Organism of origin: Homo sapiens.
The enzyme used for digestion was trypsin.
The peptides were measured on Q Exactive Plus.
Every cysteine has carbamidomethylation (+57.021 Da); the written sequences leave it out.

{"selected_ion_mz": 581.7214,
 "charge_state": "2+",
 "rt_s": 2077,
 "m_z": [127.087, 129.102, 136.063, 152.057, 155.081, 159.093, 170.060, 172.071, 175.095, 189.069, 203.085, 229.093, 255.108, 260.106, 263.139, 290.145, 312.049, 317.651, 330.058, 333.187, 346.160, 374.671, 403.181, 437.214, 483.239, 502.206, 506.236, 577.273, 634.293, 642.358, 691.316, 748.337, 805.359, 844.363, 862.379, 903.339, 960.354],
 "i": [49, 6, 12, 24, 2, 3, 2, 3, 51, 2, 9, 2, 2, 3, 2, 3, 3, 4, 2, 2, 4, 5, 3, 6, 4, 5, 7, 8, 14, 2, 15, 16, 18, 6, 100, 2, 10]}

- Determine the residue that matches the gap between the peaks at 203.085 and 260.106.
  The residue mass of glycine (G) is 57.021, which matches the gap of 57.021.

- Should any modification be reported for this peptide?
  Yes, modified as follows: phosphorylation on S9.

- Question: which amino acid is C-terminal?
  Arginine [R].

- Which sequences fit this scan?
  AMGGGGGAS[+79.9663]FDR
Match confidence: confident, 99%
Also possible: none

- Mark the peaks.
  {"172.071": "int(GGG)", "189.069": "int(MG)", "203.085": "b2", "229.093": "int(GGGG)", "260.106": "b3", "290.145": "y2", "317.651": "y6-H3PO4++", "346.160": "y7-H3PO4++", "374.671": "y8-H3PO4++", "403.181": "y9-H3PO4++", "437.214": "y3", "506.236": "y4-H3PO4", "577.273": "y5-H3PO4", "634.293": "y6-H3PO4", "691.316": "y7-H3PO4", "748.337": "y8-H3PO4", "805.359": "y9-H3PO4", "862.379": "y10-H3PO4", "903.339": "y9", "960.354": "y10"}

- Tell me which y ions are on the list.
  y2, y3, y9 and y10.

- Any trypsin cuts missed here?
  Zero missed sites.

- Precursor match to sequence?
  Since the calculated m/z is 581.7210, the error works out to +0.7 ppm.